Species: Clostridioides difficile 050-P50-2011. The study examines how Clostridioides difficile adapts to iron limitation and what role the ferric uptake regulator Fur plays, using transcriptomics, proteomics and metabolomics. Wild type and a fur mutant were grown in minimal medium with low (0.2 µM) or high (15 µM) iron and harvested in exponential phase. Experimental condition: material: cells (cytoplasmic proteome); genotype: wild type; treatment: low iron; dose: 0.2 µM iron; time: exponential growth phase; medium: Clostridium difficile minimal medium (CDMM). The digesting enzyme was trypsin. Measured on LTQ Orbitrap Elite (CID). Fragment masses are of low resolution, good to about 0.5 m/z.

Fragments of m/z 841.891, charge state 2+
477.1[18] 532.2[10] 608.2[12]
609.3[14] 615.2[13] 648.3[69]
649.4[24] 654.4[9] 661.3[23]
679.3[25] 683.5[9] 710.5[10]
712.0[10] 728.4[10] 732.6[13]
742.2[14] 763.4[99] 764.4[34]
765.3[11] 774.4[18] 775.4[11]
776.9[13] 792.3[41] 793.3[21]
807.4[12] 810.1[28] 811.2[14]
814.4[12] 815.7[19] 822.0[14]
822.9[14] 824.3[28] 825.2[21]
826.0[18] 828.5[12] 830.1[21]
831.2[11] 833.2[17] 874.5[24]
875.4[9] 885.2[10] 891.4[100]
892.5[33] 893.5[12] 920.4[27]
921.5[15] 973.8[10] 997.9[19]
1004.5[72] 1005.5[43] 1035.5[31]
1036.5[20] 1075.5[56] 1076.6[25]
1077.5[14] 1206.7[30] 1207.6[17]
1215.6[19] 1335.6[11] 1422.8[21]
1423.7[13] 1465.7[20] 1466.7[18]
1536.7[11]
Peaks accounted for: y6 = 648.3; y7 = 763.4; y8 = 891.4; y9 = 1004.5; y10 = 1075.5; y11 = 1206.7; y12 = 1335.6; y13 = 1422.8; y13 2+ = 712.0; b4 = 477.1; b5 = 608.2; b6 = 679.3; b7 = 792.3; b8 = 920.4; b9 = 1035.5; b13 = 1465.7; b14 = 1536.7; b6-H2O = 661.3; b7-H2O = 774.4; y6 13C = 649.4; y7 13C = 764.4; b7-H2O 13C = 775.4; b7 13C = 793.3; y8 13C = 892.5; b8 13C = 921.5; y9 13C = 1005.5; b9 13C = 1036.5; y10 13C = 1076.6; y11 13C = 1207.6; y13 13C = 1423.7; b13 13C = 1466.7
Possible peptides: {"M[+15.9949]LSEMAIQDPEGFAK": "99%"}
PTMs: oxidation on M1
Chemical formula: C72H115N17O25S2
Monoisotopic mass: 1681.7691 Da
Intensity explained: 67%
Species: Clostridioides difficile
Precursor neutral mass: 1681.767 Da